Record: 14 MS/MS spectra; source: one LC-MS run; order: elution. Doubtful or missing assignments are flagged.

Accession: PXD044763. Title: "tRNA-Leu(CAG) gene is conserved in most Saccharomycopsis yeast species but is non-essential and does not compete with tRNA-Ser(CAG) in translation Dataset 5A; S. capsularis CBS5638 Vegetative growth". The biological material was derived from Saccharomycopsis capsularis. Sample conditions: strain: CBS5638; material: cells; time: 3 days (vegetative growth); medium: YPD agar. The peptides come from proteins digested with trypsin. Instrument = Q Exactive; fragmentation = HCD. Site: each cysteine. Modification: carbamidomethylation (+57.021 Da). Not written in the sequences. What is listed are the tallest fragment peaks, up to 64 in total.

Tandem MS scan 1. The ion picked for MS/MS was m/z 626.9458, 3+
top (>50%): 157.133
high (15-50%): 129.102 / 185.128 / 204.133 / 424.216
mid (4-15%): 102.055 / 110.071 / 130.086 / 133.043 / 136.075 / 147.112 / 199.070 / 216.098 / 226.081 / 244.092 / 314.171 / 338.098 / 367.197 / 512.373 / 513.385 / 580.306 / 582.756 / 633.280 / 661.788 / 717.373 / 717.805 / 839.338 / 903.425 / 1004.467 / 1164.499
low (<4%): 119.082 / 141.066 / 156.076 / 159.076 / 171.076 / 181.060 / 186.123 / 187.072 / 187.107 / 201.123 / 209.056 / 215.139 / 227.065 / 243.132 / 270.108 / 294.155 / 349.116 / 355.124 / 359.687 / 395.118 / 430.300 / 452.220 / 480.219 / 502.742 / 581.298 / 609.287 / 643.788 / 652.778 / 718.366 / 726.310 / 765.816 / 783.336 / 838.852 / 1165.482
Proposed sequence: no reliable match

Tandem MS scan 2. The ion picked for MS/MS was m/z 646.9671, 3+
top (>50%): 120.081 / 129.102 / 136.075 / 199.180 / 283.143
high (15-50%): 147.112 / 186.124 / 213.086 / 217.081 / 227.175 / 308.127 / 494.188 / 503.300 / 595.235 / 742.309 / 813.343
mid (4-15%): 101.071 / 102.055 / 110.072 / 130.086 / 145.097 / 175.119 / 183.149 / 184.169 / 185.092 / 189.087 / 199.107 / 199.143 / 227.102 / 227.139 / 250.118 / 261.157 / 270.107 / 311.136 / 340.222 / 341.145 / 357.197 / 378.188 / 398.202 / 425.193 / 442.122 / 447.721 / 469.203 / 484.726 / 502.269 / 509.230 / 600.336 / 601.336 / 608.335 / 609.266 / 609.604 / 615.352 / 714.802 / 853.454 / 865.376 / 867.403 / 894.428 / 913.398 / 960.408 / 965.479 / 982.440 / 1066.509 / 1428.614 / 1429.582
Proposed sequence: no peptide assigned

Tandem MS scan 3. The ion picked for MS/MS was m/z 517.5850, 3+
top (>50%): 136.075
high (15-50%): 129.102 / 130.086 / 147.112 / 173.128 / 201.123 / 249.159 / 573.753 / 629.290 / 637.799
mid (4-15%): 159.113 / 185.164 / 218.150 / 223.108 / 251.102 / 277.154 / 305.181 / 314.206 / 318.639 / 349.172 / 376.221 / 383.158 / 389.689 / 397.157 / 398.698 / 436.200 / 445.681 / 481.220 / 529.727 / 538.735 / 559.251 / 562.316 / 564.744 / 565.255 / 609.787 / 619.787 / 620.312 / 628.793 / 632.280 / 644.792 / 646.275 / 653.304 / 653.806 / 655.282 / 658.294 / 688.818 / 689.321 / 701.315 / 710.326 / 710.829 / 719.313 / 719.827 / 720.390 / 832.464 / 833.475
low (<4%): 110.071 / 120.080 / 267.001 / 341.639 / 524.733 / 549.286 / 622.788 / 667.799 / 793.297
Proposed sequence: KSSFFDTISSSTDK via the M+1 peak
Match confidence: 0.30
Other candidates: EAEEAKNNETLSSK via the M+1 peak (confidence 0.15); none of these (confidence 0.55)
The fragments do not clearly separate these candidates.
Annotated peaks for the leading candidate:
mz,ion
120.080,imm. F
129.102,y1-H2O
130.086,y1-NH3
147.112,y1
667.799,y12++

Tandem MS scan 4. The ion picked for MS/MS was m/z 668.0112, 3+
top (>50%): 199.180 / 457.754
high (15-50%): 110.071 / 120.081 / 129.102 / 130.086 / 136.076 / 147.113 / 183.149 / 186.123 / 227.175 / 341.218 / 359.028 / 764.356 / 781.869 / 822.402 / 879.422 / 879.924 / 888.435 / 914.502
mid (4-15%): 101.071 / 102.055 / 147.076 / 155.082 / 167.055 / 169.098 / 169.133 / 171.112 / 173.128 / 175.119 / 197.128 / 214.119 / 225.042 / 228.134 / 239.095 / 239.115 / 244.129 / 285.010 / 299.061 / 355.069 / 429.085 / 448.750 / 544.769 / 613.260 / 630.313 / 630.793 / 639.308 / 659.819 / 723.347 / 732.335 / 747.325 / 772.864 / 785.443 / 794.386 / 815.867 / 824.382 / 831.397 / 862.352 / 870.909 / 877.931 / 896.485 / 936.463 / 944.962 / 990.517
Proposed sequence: IINVVGEPIDERGPINTK with a calcium ion in place of two protons (+37.947 Da) (unlocalised)
Match confidence: 0.90
Annotated peaks:
mz,ion
102.055,imm. E
129.102,y1-H2O
130.086,y1-NH3
147.113,y1
155.082,internal GP
186.123,internal NV-CO
199.180,a2
214.119,internal NV
227.175,b2
228.134,internal IN
341.218,b3
448.750,y8-H2O++
457.754,y8++
630.313,y11-H2O++
630.793,y11-NH3++
639.308,y11++
723.347,y13-H2O++
732.335,y13++
772.864,y14-H2O++
781.869,y14++
822.402,y15-H2O++
831.397,y15++
877.931,b16++
879.422,y16-H2O++
879.924,y16-NH3++
888.435,y16++
896.485,y8-H2O
914.502,y8
936.463,y17-NH3++
944.962,y17++

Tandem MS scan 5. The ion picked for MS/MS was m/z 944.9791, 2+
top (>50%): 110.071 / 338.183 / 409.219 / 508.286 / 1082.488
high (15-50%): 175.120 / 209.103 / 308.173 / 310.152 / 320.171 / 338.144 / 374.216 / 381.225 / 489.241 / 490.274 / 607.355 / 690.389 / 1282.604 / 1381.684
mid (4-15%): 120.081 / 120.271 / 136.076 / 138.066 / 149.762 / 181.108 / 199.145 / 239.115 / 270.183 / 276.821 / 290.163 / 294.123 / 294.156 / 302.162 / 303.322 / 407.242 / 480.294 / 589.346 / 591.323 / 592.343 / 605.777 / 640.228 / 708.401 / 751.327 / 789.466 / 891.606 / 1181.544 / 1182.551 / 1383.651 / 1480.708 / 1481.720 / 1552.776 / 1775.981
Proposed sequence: VTHAVVTVPAYFDDAQR
Match confidence: 0.99
Annotated peaks:
mz,ion
110.071,imm. H
120.081,imm. F
136.076,imm. Y
175.120,y1
181.108,internal HA-CO
199.145,internal VV
209.103,internal HA
239.115,internal TH
270.183,internal AVV
308.173,internal HAV
310.152,internal THA
320.171,b3-H2O
338.183,b3
374.216,y3
381.225,a4
407.242,internal HAVV
409.219,b4
480.294,a5
489.241,y4
490.274,b5-H2O
508.286,b5
589.346,b6-H2O
607.355,b6
690.389,b7-H2O
708.401,b7
751.327,y6
789.466,b8-H2O
1082.488,y9
1181.544,y10
1182.551,y10 iso1
1282.604,y11
1381.684,y12

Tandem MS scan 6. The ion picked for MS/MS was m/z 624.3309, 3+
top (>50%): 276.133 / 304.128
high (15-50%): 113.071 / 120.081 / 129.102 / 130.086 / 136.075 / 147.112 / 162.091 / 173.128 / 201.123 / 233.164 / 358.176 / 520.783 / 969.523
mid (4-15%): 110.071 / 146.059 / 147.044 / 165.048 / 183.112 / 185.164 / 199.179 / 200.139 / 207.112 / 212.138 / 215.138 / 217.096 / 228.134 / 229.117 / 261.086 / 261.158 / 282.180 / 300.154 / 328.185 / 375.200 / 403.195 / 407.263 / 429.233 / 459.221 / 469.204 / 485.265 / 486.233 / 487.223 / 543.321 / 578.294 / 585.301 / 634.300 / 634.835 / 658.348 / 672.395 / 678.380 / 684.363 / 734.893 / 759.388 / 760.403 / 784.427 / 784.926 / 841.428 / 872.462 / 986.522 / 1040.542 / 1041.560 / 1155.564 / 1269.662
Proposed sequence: (+26)-YNVTVIDAPGHRDFIK
Match confidence: 0.85
Other candidates: none of these (confidence 0.15)
Annotated peaks:
mz,ion
110.071,imm. H
120.081,imm. F
129.102,y1-H2O
130.086,y1-NH3
136.075,imm. Y
147.112,y1
162.091,a1
173.128,internal VT-CO
183.112,internal VT-H2O
201.123,internal VT
229.117,internal ID
233.164,internal FI-CO
261.158,internal FI
276.133,a2
300.154,internal IDA
304.128,b2
328.185,internal VID
375.200,a3
403.195,b3
407.263,y3
429.233,internal TVID
485.265,y8++
486.233,b4-H2O
487.223,b4-NH3
520.783,y9++
578.294,y10++
585.301,b5-H2O
634.835,y11++
678.380,y5
684.363,y12++
734.893,y13++
784.427,y14++
784.926,y14++ iso1
872.462,y7
969.523,y8

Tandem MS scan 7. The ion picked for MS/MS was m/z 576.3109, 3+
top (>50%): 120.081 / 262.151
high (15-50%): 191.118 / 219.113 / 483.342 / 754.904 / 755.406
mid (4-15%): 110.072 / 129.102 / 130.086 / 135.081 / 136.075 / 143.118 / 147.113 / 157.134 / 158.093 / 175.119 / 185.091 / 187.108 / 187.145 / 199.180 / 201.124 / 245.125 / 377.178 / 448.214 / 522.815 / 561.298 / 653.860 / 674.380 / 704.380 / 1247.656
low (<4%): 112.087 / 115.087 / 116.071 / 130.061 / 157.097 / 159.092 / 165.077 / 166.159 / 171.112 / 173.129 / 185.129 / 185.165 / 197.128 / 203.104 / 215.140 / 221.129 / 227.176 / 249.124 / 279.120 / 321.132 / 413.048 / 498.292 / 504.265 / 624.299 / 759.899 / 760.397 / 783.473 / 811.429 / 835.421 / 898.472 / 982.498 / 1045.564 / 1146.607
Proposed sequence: no reliable match

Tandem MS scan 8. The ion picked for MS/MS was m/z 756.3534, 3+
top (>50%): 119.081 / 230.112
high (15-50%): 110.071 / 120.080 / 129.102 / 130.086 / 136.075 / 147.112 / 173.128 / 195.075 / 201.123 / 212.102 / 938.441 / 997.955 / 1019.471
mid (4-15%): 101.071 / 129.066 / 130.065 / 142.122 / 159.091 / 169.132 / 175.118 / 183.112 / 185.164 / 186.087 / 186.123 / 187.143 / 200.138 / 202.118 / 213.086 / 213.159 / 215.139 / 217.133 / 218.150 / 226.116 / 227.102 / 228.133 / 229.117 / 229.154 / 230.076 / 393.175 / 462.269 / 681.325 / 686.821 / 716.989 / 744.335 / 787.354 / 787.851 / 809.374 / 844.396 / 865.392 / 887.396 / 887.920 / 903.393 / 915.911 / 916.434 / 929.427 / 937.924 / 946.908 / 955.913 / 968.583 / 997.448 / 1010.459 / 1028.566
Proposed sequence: TVEEDHPIPEDIHEAYENK via the M+2 peak
Match confidence: 0.30
Other candidates: none of these (confidence 0.70)
Annotated peaks:
mz,ion
110.071,imm. H
129.102,y1-H2O
130.086,y1-NH3
136.075,imm. Y
147.112,y1
173.128,a2
183.112,b2-H2O
201.123,b2
929.427,b16-H2O++
938.441,b16++

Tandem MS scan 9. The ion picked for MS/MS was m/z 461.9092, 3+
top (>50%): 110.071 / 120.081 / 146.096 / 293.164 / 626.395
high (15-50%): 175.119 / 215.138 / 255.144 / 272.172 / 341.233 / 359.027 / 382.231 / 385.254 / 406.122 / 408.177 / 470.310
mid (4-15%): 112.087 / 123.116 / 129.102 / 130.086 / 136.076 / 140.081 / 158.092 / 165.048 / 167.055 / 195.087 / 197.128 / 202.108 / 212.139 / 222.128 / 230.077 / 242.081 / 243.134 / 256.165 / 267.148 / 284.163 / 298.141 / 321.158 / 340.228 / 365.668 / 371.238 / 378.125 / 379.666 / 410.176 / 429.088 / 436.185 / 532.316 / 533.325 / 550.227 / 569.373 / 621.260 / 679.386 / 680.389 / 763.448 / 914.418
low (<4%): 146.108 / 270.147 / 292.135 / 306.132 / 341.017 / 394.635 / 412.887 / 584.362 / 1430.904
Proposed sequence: (+26)-FFDNAHGVVVPR
Match confidence: 0.90
Annotated peaks:
mz,ion
110.071,imm. H
112.087,imm. R-NH3
120.081,imm. F
146.096,a1
158.092,y1-NH3
175.119,y1
195.087,internal HG
197.128,internal VP
230.077,internal DN
255.144,y2-NH3
256.165,internal GVV
272.172,y2
293.164,a2
321.158,b2
371.238,y3
379.666,b6++
382.231,y7++
408.177,b7++
436.185,b3
470.310,y4
550.227,b4
569.373,y5
621.260,b5
626.395,y6
763.448,y7
914.418,b8

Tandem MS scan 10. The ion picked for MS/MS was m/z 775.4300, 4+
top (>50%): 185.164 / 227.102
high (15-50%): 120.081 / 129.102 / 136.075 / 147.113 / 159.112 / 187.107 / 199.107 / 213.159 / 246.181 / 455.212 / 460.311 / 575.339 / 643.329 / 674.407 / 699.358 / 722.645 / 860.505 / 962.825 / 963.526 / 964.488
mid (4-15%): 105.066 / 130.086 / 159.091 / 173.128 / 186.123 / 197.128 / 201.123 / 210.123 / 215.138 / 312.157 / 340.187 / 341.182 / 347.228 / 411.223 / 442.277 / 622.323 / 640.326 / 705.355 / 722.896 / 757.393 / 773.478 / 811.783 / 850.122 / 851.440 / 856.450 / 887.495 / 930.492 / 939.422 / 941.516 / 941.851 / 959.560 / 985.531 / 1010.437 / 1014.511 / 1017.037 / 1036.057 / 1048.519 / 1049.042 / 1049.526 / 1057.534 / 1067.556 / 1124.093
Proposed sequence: VIPE(me)LAGK(me)LTGMSM(ox)RVPTVDVSVVDLTVK
Match confidence: 0.10
Other candidates: VIPE(me)LAGKLTGMSM(ox)R(me)VPTVDVSVVDLTVK (confidence 0.05); VIPE(me)LAGK(me)LTGM(ox)SMRVPTVDVSVVDLTVK (confidence 0.05); none of these (confidence 0.80)
Too few site-determining ions to place the modification firmly.
Annotated peaks for the leading candidate:
mz,ion
129.102,y1-H2O
130.086,y1-NH3
147.113,y1
185.164,a2
213.159,b2
246.181,y2
347.228,y3
460.311,y4
575.339,y5
674.407,y6
773.478,y7
860.505,y8
887.495,y16++
963.526,b18++

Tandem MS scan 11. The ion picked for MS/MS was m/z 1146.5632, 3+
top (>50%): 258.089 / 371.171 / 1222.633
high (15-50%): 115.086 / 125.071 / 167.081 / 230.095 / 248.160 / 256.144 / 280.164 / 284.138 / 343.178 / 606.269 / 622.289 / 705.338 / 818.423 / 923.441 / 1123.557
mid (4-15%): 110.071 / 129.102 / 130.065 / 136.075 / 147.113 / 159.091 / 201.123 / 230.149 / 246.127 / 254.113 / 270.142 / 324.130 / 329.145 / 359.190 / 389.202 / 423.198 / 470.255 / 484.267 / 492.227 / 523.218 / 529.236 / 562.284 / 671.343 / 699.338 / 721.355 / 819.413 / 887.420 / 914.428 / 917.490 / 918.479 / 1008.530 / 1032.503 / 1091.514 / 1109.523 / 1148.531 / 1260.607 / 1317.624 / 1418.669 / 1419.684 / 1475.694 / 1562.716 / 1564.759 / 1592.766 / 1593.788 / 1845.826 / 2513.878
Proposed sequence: none found

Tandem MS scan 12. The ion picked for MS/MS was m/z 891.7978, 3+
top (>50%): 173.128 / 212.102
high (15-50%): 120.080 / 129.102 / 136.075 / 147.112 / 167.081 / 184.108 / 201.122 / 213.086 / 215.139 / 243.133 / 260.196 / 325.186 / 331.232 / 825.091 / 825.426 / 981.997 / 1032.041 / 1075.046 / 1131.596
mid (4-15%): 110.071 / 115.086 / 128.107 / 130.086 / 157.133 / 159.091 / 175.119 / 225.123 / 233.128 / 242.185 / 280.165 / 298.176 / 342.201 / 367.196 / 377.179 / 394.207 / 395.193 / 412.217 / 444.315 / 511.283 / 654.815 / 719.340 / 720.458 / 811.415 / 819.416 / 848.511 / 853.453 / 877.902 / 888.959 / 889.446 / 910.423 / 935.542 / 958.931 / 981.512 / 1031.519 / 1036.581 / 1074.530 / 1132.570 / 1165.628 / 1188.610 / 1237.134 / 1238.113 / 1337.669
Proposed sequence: SIPNLSVWRPADGN(deam)ETSAAYLVALK
Match confidence: 0.85
Other candidates: none of these (confidence 0.15)
Annotated peaks:
mz,ion
129.102,y1-H2O
130.086,y1-NH3
136.075,imm. Y
147.112,y1
159.091,imm. W
173.128,a2
184.108,internal PN-CO
201.122,b2
212.102,internal PN
242.185,y2-H2O
260.196,y2
280.165,b3-H2O
298.176,b3
325.186,internal IPN
331.232,y3
394.207,b4-H2O
395.193,b4-NH3
412.217,b4
511.283,internal PNLSV
825.091,y23+++
825.426,y23+++ iso1
848.511,y8
888.959,y17++
935.542,y9
981.997,y18++
1031.519,y19++
1075.046,y20++
1131.596,y21++
1165.628,y11
1188.610,y22++
1237.134,y23++
1337.669,y13

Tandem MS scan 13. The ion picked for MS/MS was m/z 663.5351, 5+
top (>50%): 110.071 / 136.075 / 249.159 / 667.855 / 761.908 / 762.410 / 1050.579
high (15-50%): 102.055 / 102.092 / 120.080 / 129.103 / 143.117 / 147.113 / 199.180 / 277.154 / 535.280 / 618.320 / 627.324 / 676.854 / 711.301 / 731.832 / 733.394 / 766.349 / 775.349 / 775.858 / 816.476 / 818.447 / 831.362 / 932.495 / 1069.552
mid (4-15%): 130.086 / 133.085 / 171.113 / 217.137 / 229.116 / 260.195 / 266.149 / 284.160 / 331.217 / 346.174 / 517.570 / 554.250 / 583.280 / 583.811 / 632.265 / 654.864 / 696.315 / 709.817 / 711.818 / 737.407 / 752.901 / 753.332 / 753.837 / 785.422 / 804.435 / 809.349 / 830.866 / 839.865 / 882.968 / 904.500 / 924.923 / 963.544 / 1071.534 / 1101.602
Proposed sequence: FRAPEALFHPSVLGLESAGIDETTYNSILK with a calcium ion in place of two protons (+37.947 Da); the site is not settled
Match confidence: 0.90
Annotated peaks:
mz,ion
102.055,imm. E
110.071,imm. H
120.080,imm. F
129.103,y1-H2O
130.086,y1-NH3
136.075,imm. Y
143.117,internal LG-CO
147.113,y1
171.113,internal LG
260.195,y2
266.149,internal PSV-H2O
284.160,internal PSV
535.280,b9++
583.811,b10++
618.320,b11-H2O++
627.324,b11++
667.855,b12-H2O++
676.854,b12++
696.315,y12++
731.832,y13++
733.394,b13++
737.407,y6
752.901,b14-H2O++
761.908,b14++
762.410,b14++ iso1
766.349,y14-H2O++
775.349,y14++
775.858,y14++ iso1
785.422,b7
818.447,b15++
830.866,y15-H2O++
831.362,y15-NH3++
839.865,y15++
882.968,b16++
904.500,a8
924.923,y17++
932.495,b8
1069.552,b9

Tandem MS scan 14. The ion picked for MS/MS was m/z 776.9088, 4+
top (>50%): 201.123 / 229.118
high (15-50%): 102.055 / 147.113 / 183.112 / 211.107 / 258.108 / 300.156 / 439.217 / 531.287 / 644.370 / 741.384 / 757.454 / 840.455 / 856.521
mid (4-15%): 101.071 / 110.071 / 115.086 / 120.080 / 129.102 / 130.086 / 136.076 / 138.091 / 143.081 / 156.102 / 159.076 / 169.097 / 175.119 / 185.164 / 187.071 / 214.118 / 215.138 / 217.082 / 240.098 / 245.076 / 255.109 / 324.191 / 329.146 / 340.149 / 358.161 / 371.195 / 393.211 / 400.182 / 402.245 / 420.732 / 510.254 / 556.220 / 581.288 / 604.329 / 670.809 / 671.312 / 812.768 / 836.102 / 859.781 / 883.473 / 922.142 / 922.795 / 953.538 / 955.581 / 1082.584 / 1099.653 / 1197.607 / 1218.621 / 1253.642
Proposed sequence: EVLDIAAAAVKPGVTTD(me)EIDEIVHNETIK
Match confidence: 0.20
Other candidates: EVLDIAAAAVKPGVTTDE(me)IDEIVHNETIK (confidence 0.10); none of these (confidence 0.70)
Too few site-determining ions to place the modification firmly.
Annotated peaks for the leading candidate:
mz,ion
102.055,a1
110.071,imm. H
115.086,internal AA-CO
129.102,y1-H2O
130.086,y1-NH3
143.081,internal AA
147.113,y1
201.123,a2
211.107,b2-H2O
214.118,internal AAA
215.138,internal TI
217.082,internal DE-CO
229.118,b2
245.076,internal DE
300.156,internal DIA
324.191,b3-H2O
340.149,internal EID-H2O
358.161,internal EID
371.195,y6++
420.732,y7++
439.217,b4-H2O
604.329,y5
741.384,y6
840.455,y7
883.473,y25+++
1082.584,y9
1197.607,y10